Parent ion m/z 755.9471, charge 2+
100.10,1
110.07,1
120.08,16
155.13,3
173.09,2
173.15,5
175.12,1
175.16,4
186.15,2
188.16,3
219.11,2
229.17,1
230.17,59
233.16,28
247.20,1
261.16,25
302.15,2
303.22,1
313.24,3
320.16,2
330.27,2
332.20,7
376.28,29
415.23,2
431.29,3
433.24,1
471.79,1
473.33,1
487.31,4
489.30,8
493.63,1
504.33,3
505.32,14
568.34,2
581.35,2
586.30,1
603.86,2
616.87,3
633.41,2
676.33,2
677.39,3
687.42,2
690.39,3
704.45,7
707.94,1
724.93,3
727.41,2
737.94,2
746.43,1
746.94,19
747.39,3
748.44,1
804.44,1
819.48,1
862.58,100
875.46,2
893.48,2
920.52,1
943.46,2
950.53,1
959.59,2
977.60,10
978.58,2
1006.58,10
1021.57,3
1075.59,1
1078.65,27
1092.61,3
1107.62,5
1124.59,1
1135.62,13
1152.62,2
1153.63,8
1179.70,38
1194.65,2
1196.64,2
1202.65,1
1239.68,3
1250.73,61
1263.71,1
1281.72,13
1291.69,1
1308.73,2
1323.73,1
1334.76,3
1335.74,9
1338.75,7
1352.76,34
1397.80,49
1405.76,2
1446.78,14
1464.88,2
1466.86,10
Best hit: IFATTDK[TMT6plex]EK[TMT6plex] - near certain
Elemental formula: C63[13C]8H117N13[15N]2O20 | Calculated mass: 1509.8808 Da | Error: -0.8 ppm | Share of listed intensity explained: 72% | Cleavages seen: 8 of 8 | Source protein: Glucose-6-phosphate isomerase (pgi, P64194) | Protein positions: 170-178 | Protein's organism: Staphylococcus aureus | Order not fixed by the main ion series: none
Explained peaks: 862.58 [y3], 1250.73 [y7], 230.17 [intact tag], 1397.80 [y8], 1179.70 [y6], 376.28 [y1], 233.16 [a2], 1078.65 [y5], 261.16 [b2], 746.94 [prec-18^2], 120.08 [F immonium], 505.32 [y2], 1135.62 [b8], 977.60 [y4], 1006.58 [b7], 489.30 [y4^2], 332.20 [b3], 1107.62 [a8], 487.31 [y2-18], 616.87 [y7-18^2], 690.39 [y8-18^2], 978.58 [a7], 219.11 [int(FA)], 302.15 [int(FAT-18)], 959.59 [y4-18], 581.35 [y6-18^2], 320.16 [int(FAT)], 173.09 [int(AT)], 415.23 [b4-18], 433.24 [b4]

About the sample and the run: Biological source: Staphylococcus aureus. The sample: tmt mix: ticagrelor doses and temperatures (2D thermal proteome profiling). Proteins were proteolysed with trypsin. MS/MS acquired on Q Exactive.